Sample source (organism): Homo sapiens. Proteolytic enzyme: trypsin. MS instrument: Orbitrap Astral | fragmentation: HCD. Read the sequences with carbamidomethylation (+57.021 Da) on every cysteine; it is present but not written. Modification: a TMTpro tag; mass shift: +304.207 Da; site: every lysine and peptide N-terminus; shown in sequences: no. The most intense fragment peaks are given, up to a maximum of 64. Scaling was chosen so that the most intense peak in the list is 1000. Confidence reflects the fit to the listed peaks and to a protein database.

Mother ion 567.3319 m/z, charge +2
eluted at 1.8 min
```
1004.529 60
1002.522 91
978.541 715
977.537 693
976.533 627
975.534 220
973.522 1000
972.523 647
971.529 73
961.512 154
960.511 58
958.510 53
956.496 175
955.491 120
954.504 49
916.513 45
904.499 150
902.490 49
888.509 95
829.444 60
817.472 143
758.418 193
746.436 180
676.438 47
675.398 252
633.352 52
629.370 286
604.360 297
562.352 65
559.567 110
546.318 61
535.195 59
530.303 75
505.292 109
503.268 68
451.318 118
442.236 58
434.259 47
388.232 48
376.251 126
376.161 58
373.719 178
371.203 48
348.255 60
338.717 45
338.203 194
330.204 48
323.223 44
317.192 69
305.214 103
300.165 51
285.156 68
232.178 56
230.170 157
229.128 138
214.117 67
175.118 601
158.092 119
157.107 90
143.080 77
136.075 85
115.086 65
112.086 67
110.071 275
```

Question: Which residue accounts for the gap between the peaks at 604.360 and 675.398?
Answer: With a residue mass of 71.037, alanine (A) matches the gap of 71.038.

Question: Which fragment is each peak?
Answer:
y(1) +R	175.12
y(3) +AA	317.19
y(4) +A	388.23
y(6) +AA	530.30
y(7) +V	629.37
y(8) +E	758.42
b(1) +A	376.25
b(2) +E	505.29
b(3) +V	604.36
b(4) +A	675.40
b(5) +A	746.44
b(6) +A	817.47
b(7) +A	888.51
y(1)-H2O	157.11
y(1)-NH3	158.09
y(2)-NH3	229.13
y(3)-NH3	300.17
y(4)-NH3	371.20
y(5)-NH3	442.24
a(1)	348.26
AAA internal	214.12
AAAA internal	285.16
Imm-R-NH3	112.09
intact tag	305.21

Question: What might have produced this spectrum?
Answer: AEVAAAAAR (confidence 0.99)

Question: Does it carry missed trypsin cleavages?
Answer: No site was missed.

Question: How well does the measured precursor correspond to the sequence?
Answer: Calc. m/z 567.3335, error -2.9 ppm.

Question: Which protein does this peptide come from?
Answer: Ubiquitin-like modifier-activating enzyme 7 (UBA7, P41226), residues 493 to 501.